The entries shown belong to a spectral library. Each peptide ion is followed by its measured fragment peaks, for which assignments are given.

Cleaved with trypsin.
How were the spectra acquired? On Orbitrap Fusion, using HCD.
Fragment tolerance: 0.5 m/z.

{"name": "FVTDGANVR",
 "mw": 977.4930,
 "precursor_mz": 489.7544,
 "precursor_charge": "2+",
 "peaks": [[120.17,220],[121.14,25],[129.12,39],[136.10,36],[171.07,20],[175.04,72,"y1"],[201.13,26],[217.07,27],[219.14,747,"a2"],[220.12,64],[247.10,178,"b2"],[274.13,29,"y2"],[328.28,11],[342.19,10],[348.21,21,"b3"],[357.92,16],[371.29,26],[388.21,36,"y3"],[407.21,60],[459.20,37,"y4"],[468.66,66],[480.88,43,"prec-H2O 2+"],[487.27,36],[516.24,404,"y5"],[517.24,77,"y5 isotope"],[541.25,18],[558.22,18],[586.32,32],[598.44,12],[619.27,54],[620.19,19],[631.25,195,"y6"],[632.21,42,"y6 isotope"],[657.34,32],[688.30,34,"b7-NH3"],[701.33,15],[714.29,31,"y7-H2O"],[715.31,24],[732.28,999,"y7"],[733.25,283,"y7 isotope"],[742.33,40],[803.36,11],[813.37,14,"y8-H2O"],[831.40,84,"y8"],[832.33,20,"y8 isotope"]]}
Probability correct: 0.99

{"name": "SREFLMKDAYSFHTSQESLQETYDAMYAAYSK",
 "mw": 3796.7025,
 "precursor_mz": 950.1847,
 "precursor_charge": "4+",
 "peaks": [[129.11,197,"y1-H2O"],[130.12,66],[136.07,289,"Imm-Y"],[147.12,111,"y1"],[186.19,61],[187.10,57],[204.17,159],[234.10,166,"y2"],[235.16,235],[240.11,73],[242.18,78],[258.06,124],[315.07,53],[333.20,95],[341.20,58],[364.08,176],[397.17,156,"y3"],[398.21,59,"y3 isotope"],[446.29,80],[459.09,50],[468.17,167,"y4"],[469.20,80],[477.22,130],[478.31,60],[504.19,56,"b8 2+"],[539.36,218,"y5"],[540.28,69,"y5 isotope"],[560.28,56],[574.43,51],[597.37,60],[605.33,92],[633.44,88],[643.76,124,"b16 3+"],[658.50,219],[675.36,106],[686.80,189,"b17 3+"],[702.29,235,"y6"],[703.43,144],[709.87,420],[715.73,290,"b18 3+"],[716.38,150],[796.26,305,"b20 3+"],[817.39,195],[833.32,230,"y7"],[839.58,180],[867.02,178],[872.79,169,"b22 3+"],[892.57,415,"b7"],[904.27,259,"y8"],[929.37,999],[944.69,501],[946.50,283],[965.66,287,"b24 3+"],[1019.40,501,"y9"],[1029.60,356,"b17 2+"],[1041.70,314],[1064.09,435,"b18-H2O 2+"],[1066.41,305],[1073.16,455,"b18 2+"],[1120.67,285,"b19-H2O 2+"],[1123.25,392],[1129.74,528,"b19 2+"],[1182.42,285,"y10"],[1187.37,451],[1193.76,392,"b20 2+"],[1243.77,243],[1258.28,160,"b21 2+"],[1259.24,200],[1283.46,273,"y11"],[1284.51,174,"y11 isotope"],[1299.76,142,"b22-H2O 2+"],[1300.72,114],[1308.67,149,"b22 2+"],[1323.85,134],[1351.90,76],[1353.61,105],[1354.81,79],[1405.66,67],[1410.62,39],[1411.71,35],[1412.51,172,"y12"],[1413.49,105,"y12 isotope"],[1414.59,54],[1523.62,45,"y13-NH3"],[1534.71,72],[1535.67,43],[1540.63,63,"y13"],[1541.59,39,"y13 isotope"],[1559.73,47],[1604.12,11],[1610.95,17],[1643.63,12],[1662.68,17],[1663.91,11],[1783.85,32,"b15-NH3"],[1784.84,17,"b15-NH3 isotope"]]}
Probability correct: 0.99

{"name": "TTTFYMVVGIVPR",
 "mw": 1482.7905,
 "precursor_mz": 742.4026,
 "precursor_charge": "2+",
 "peaks": [[129.03,243],[130.09,223],[136.07,224,"Imm-Y"],[175.08,325,"y1 or a2"],[185.07,335,"b2-H2O"],[187.17,180],[203.16,272,"b2"],[221.14,169],[249.11,173],[268.07,204],[272.13,449,"y2"],[286.08,516,"b3-H2O"],[300.08,95],[311.07,100],[321.18,105,"y6 2+"],[345.13,86],[371.18,310,"y3"],[394.18,160],[400.21,91],[405.22,92],[412.07,235],[433.10,178,"b4-H2O"],[434.16,78],[484.30,136,"y4"],[501.09,69],[525.27,82],[541.27,839,"y5"],[542.32,142,"y5 isotope"],[578.28,74],[596.29,82,"b5-H2O"],[608.25,97],[624.24,94],[632.37,74,"y11-H2O 2+"],[640.34,882,"y6"],[641.29,255,"y6 isotope"],[642.32,90],[705.20,93],[709.30,133],[739.39,686,"y7"],[758.30,104],[809.89,114],[848.49,94],[855.41,129],[870.47,999,"y8"],[871.46,353,"y8 isotope"],[875.90,130],[922.37,62],[937.47,63],[946.34,61],[961.30,60],[971.46,60],[984.38,67],[1001.47,58],[1033.53,971,"y9"],[1034.49,448,"y9 isotope"],[1049.42,67],[1050.38,100],[1059.36,74],[1115.15,43],[1129.57,45],[1179.75,37],[1180.58,362,"y10"],[1181.65,213,"y10 isotope"],[1198.53,46],[1215.55,37],[1216.55,53],[1217.54,55],[1229.61,47],[1281.57,304,"y11"],[1282.63,218,"y11 isotope"],[1310.27,20],[1312.52,26],[1316.63,49],[1318.55,20],[1340.72,20],[1371.91,21],[1414.92,18],[1418.95,21],[1420.42,16],[1431.65,16],[1449.63,15],[1492.71,13]]}
Probability correct: 0.99

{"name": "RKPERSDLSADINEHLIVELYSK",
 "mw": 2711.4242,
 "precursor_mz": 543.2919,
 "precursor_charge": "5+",
 "peaks": [[129.09,326,"a1 or y1-H2O"],[136.05,308,"Imm-Y"],[157.15,516],[171.11,709],[185.11,445],[199.14,655,"y3 2+"],[201.11,245],[215.00,256],[227.22,215],[234.13,347,"y2"],[243.14,205],[290.63,273],[328.21,223],[342.28,198],[371.35,135],[385.27,139],[387.25,138],[397.09,293,"y3"],[435.23,358,"b7 2+"],[441.55,180],[466.99,271],[490.17,249],[491.42,185],[492.17,192,"b8 2+ or y4-H2O"],[535.44,406,"b9 2+"],[559.43,999],[561.32,374],[583.60,414,"b15 3+"],[594.96,492],[615.49,291,"y16 3+ or b16-H2O 3+"],[621.40,246,"y5-H2O or b16 3+"],[628.47,703,"b11 2+"],[644.46,246],[671.36,237],[672.49,272],[700.44,245],[701.37,238],[716.02,531],[722.37,289],[731.41,299],[741.68,439,"b13 2+"],[806.48,292,"b14 2+"],[807.37,142],[859.43,249],[867.36,130],[875.54,160],[879.35,170],[900.52,150],[901.40,93],[902.36,119],[954.47,204,"a8"],[972.60,94],[988.40,114,"b17 2+"],[1014.18,33],[1015.44,32],[1025.21,28],[1058.60,67],[1068.63,27],[1099.43,31],[1101.68,26],[1102.60,25],[1117.64,101],[1118.55,186],[1119.62,25],[1189.65,41],[1202.00,14],[1230.83,33,"y10"],[1240.63,16],[1255.73,14,"b11"],[1289.82,17],[1290.72,19],[1345.69,11],[1372.87,12],[1377.79,19],[1655.75,13]]}
Probability correct: 0.99

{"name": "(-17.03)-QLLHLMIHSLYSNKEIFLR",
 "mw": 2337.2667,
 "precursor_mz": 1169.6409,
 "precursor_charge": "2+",
 "peaks": [[136.02,291,"Imm-Y"],[157.12,273,"y1-H2O"],[159.06,234],[175.13,421,"y1"],[185.12,416],[199.05,218],[217.14,259],[242.24,204],[264.10,247],[272.15,580],[284.17,185],[288.22,200,"y2"],[315.12,171],[328.11,212],[346.14,197],[357.26,173],[372.23,203],[385.20,180],[419.15,345],[438.04,262],[447.22,340,"a4"],[474.26,337],[475.25,882,"b4"],[476.24,233,"b4 isotope"],[501.26,201],[514.34,187],[548.37,307,"y4"],[560.34,301,"a5"],[588.39,808,"b5"],[589.20,352,"b5 isotope"],[603.12,174],[610.35,165],[615.31,487],[616.34,291],[643.66,196],[660.21,137],[700.51,194],[701.36,188],[708.23,197],[719.38,736,"b6"],[720.29,256,"b6 isotope"],[743.47,197],[800.49,240],[815.95,329],[832.42,578,"b7"],[833.48,413],[875.97,353,"y14 2+"],[884.52,999],[905.90,226],[921.25,343],[928.52,327],[941.47,273,"a8"],[969.52,240,"b8"],[981.01,285],[1001.93,275],[1007.55,201],[1029.47,364],[1030.40,234],[1056.52,429,"b9"],[1060.72,192],[1126.75,473],[1127.71,308],[1152.57,399,"b10-NH3 or y9-NH3"],[1161.01,958,"prec-H2O 2+"],[1202.59,253],[1218.52,329],[1282.66,290,"y10"],[1288.30,254],[1298.68,235],[1299.92,217],[1337.45,211],[1341.28,245],[1342.88,270],[1369.80,581,"y11"],[1370.80,424,"y11 isotope"],[1382.51,241],[1400.03,159],[1401.89,177],[1417.76,167],[1454.71,140],[1478.85,237],[1491.99,130],[1506.80,762,"y12"],[1507.79,682,"y12 isotope"],[1527.59,108],[1555.27,114],[1563.12,115],[1596.77,163],[1614.72,92],[1620.91,245],[1621.94,100],[1623.01,134],[1630.89,101],[1671.77,150],[1729.75,67],[1750.83,133,"y14"],[1751.94,217],[1767.72,335],[1768.87,193],[1792.60,128]]}
Probability correct: 0.99

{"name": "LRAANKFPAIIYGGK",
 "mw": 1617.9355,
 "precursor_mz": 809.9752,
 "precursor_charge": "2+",
 "peaks": [[129.19,242],[130.18,81],[147.18,258,"y1"],[169.06,71],[175.10,61],[186.11,66,"y2-H2O"],[204.04,228,"y2"],[253.08,170,"b2-NH3"],[260.17,115],[261.12,617,"y3"],[270.20,68,"b2"],[282.14,85],[316.20,125],[331.21,53],[381.25,79],[387.22,61],[395.25,39,"b4-NH3"],[396.23,39],[424.21,999,"y4"],[425.28,137,"y4 isotope"],[429.26,137],[452.32,103],[479.17,91],[485.32,157,"b9 2+"],[527.68,145],[537.24,351,"y5"],[541.70,316,"b10 2+"],[580.91,150],[584.54,279],[598.55,225,"b11 2+"],[609.57,106],[623.41,151],[654.38,182,"b6"],[666.07,181],[680.19,400,"b12 2+"],[681.07,124],[746.22,252],[773.50,118],[778.38,213],[788.37,125],[791.49,101],[792.49,156],[800.70,195],[801.56,954],[803.73,335],[818.41,308,"y8"],[935.41,54],[960.41,134],[961.22,93],[965.50,158,"y9"],[966.45,85,"y9 isotope"],[969.58,111,"b9"],[1031.54,61],[1054.62,160,"a10"],[1055.63,102],[1082.59,288,"b10"],[1083.74,147,"b10 isotope"],[1093.58,71,"y10"],[1102.54,154],[1160.48,214],[1167.67,260,"a11"],[1168.66,132],[1195.65,493,"b11"],[1196.64,208,"b11 isotope"],[1202.56,50],[1231.59,41],[1278.62,38,"y12"],[1279.56,32,"y12 isotope"],[1288.52,63],[1289.45,32],[1330.78,108,"a12"],[1331.71,83],[1349.71,73,"y13"],[1358.80,239,"b12"],[1359.68,267],[1360.61,116],[1415.78,102,"b13"],[1416.84,70,"b13 isotope"],[1472.77,125,"b14"],[1473.73,83,"b14 isotope"],[1490.82,52],[1491.83,38],[1504.50,15],[1513.76,12],[1615.97,12]]}
Probability correct: 0.99